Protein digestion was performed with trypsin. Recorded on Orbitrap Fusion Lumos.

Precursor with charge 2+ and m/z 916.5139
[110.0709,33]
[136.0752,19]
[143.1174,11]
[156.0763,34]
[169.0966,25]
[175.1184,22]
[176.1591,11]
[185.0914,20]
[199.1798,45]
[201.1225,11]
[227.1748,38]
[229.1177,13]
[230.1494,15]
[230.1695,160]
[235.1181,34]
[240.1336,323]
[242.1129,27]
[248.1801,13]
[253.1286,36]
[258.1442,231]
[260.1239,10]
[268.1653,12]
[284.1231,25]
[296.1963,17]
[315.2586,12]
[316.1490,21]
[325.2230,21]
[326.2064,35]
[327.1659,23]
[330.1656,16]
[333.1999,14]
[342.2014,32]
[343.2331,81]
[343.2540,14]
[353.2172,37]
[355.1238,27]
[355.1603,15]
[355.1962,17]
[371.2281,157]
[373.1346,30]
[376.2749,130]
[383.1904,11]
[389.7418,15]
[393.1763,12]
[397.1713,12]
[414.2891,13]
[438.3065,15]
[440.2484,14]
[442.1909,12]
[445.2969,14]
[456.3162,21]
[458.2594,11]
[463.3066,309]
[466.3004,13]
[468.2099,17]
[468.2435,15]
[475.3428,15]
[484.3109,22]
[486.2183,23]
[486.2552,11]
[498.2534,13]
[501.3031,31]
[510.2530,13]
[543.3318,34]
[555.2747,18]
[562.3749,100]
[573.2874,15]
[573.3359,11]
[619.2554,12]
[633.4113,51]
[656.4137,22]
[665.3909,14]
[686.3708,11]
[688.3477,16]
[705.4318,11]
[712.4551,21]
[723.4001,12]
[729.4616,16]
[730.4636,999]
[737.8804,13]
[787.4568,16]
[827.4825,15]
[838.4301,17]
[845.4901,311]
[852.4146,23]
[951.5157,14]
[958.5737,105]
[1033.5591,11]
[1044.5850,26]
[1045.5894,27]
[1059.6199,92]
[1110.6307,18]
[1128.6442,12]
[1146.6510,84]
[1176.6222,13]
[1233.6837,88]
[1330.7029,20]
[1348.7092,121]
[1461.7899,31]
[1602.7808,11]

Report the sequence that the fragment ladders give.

Precursor m/z 916.5139 at 2+ works out to 1831.013 Da neutral mass.

Reading from the C-terminal end, the y series starts at water plus a proton (19.018):
y1 376.2749: +357.2571 = K(+229.16)
y2 463.3066: +87.0317 = S
y3 562.3749: +99.0683 = V
y4 633.4113: +71.0364 = A
y5 730.4636: +97.0523 = P
y6 845.4901: +115.0265 = D
y7 958.5737: +113.0836 = L/I
y8 1059.6199: +101.0462 = T
y9 1146.6510: +87.0311 = S
y10 1233.6837: +87.0327 = S
y11 1348.7092: +115.0255 = D
y12 1461.7899: +113.0807 = L/I
From the last y ion up to MH+: 370.23 = an unassigned stretch

b series (read from the N-terminus; start 1.007, a proton):
b? 258.1442: +257.1369 = a gap that fits R + T (order open)
b? 371.2281: +113.0839 = L/I
b? 484.3109: +113.0828 = L/I
b? 686.3708: +202.0599 = a gap that fits A + M, or D + S (order open)

Combined: [257.1369]LLDSSTLDPAVSK(tmt). These steps give only the mass of each gap. I and L are not distinguished.

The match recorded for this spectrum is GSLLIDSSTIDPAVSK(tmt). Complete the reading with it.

- GSL: calculated 257.138, observed 257.1369
Calculated mass 1831.014 Da; observed 1831.013 Da.

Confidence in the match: high, 99%
Assignments: 730.4636 = y5, 240.1336 = b3-H2O, 845.4901 = y6, 463.3066 = y2, 258.1442 = b3, 230.1695 = cleaved tag, 371.2281 = b4, 376.2749 = y1, 1348.7092 = y11, 958.5737 = y7, 562.3749 = y3, 1059.6199 = y8, 1233.6837 = y10, 1146.6510 = y9, 343.2331 = a4, 633.4113 = y4, 199.1798 = int. LL-CO, 227.1748 = int. LL, 353.2172 = b4-H2O, 342.2014 = int. LID, 1461.7899 = y12, 284.1231 = int. DPA, 169.0966 = int. PA, 484.3109 = b5, 456.3162 = a5, 712.4551 = y5-H2O, 316.1490 = int. IDS, 1330.7029 = y11-H2O, 355.1962 = int. PAVS, 330.1656 = int. TID, 827.4825 = y6-H2O, 230.1494 = a3, 445.2969 = y2-H2O, 466.3004 = b5-H2O, 229.1177 = int. ID, 268.1653 = int. PAV, 1128.6442 = y9-H2O, 686.3708 = b7, 201.1225 = int. SL, 383.1904 = int. DPAV